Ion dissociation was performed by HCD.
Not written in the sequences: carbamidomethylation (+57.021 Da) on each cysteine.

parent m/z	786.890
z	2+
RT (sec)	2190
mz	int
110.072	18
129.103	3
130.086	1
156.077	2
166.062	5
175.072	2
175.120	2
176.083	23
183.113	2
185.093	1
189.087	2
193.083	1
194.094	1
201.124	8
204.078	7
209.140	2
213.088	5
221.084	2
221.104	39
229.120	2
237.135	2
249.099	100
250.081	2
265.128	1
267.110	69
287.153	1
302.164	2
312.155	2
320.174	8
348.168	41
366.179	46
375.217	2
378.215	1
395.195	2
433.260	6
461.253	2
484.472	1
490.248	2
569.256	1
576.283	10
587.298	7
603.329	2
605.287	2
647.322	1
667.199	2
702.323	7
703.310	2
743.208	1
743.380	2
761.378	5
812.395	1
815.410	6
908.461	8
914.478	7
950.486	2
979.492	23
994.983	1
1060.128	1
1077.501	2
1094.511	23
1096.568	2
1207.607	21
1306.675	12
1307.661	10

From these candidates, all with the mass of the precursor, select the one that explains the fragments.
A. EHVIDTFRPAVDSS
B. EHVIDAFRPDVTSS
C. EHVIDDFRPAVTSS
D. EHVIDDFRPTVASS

B

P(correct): 99%
Labelled peaks:
immonium H: 110.072
y2-18: 175.072
int VT-18: 183.113
int PD-28: 185.093
int TS: 189.087
y2: 193.083
int VT: 201.124
int HV-28: 209.140
int PD: 213.088
int ID: 229.120
int HV: 237.135
b2-18: 249.099
b2: 267.110
int PDV: 312.155
b3-18: 348.168
b3: 366.179
int AFR: 375.217
b4-18: 461.253
y9(2+): 490.248
b5-18: 576.283
y6: 605.287
b6-18: 647.322
y7-18: 743.380
y7: 761.378
b7: 812.395
y8: 908.461
b8-18: 950.486
y9: 979.492
y10-17: 1077.501
y10: 1094.511
y11: 1207.607
y12: 1306.675